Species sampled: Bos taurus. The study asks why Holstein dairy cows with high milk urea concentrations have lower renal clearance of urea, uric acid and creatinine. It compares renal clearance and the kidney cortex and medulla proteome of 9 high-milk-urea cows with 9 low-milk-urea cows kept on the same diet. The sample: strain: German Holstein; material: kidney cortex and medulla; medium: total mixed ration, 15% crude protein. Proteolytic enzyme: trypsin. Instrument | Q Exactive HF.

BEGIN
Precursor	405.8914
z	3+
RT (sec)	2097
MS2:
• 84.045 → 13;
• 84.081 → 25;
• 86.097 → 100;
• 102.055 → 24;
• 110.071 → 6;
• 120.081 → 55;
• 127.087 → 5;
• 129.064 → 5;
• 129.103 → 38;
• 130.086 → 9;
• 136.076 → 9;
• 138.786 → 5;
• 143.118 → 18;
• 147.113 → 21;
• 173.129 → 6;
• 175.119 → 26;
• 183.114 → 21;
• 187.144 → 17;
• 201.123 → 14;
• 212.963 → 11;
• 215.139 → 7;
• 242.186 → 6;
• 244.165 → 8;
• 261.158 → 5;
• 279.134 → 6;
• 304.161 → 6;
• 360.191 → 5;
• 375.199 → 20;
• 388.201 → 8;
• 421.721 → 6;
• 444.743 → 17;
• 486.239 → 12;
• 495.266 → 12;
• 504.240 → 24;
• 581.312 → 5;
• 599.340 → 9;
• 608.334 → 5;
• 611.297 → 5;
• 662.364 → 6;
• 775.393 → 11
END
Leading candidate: LKVEELEAER 0.99
Calculated monoisotopic mass: 1214.6507 Da; Mass error: +1.4 ppm; Share of listed intensity explained: 42%; Source protein: Mitotic spindle assembly checkpoint protein MAD1 (MAD1L1, A0A3Q1MWV1); Position in protein: 565-574; Observed mass: 1214.652 Da; Order not shown by the fragments: L1-K2, V3-E5
Fragment annotation: y1 = 175.119, y2 = 304.161, y3 = 375.199, y4 = 504.240, b2 = 242.186, b5 = 599.340, precursor 2+ = 608.334, E-H2O immonium = 84.045, K-NH3 immonium = 84.081, L/I immonium = 86.097, E immonium = 102.055